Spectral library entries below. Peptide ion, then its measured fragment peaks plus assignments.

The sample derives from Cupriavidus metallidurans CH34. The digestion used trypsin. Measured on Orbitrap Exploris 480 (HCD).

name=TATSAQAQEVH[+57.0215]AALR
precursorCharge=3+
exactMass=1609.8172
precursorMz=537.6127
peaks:
- 155.082 = 20 (b2-H2O)
- 158.093 = 18 (y1-NH3)
- 159.077 = 14 (int. SA)
- 161.093 = 19 (int. TS-CO)
- 167.093 = 25
- 171.077 = 32 (int. TS-H2O)
- 171.113 = 13
- 173.092 = 100 (b2)
- 175.119 = 52 (y1)
- 183.077 = 22
- 186.088 = 12
- 189.088 = 21 (int. TS)
- 200.103 = 49 (int. AQ)
- 228.134 = 19
- 242.114 = 33
- 266.634 = 10
- 287.136 = 20 (int. SAQ)
- 288.201 = 11 (y2)
- 307.028 = 9
- 311.136 = 13 (int. AQE-H2O)
- 312.683 = 34 (y5 2+)
- 321.157 = 13
- 326.151 = 9
- 329.144 = 10 (int. AQE)
- 338.208 = 18
- 359.237 = 21 (y3)
- 381.168 = 10
- 409.226 = 13
- 423.405 = 10
- 430.279 = 40 (y4)
- 481.763 = 13 (y8-H2O 2+)
- 482.256 = 29 (y8-NH3 2+)
- 526.286 = 64 (y9 2+)
- 540.739 = 17
- 558.533 = 12
- 564.263 = 13
- 581.313 = 13 (y10-H2O 2+)
- 581.803 = 57 (y10-NH3 2+)
- 590.315 = 21 (y10 2+)
- 596.262 = 19
- 624.367 = 51 (y5)
- 625.357 = 14
- 625.834 = 30 (y11 2+)
- 669.357 = 17 (y12 2+)
- 723.433 = 35 (y6)
- 724.427 = 15
- 767.381 = 14
- 852.467 = 46 (y7)
- 917.414 = 21
- 980.536 = 51 (y8)
- 1051.563 = 68 (y9)
//
ID confidence: 90%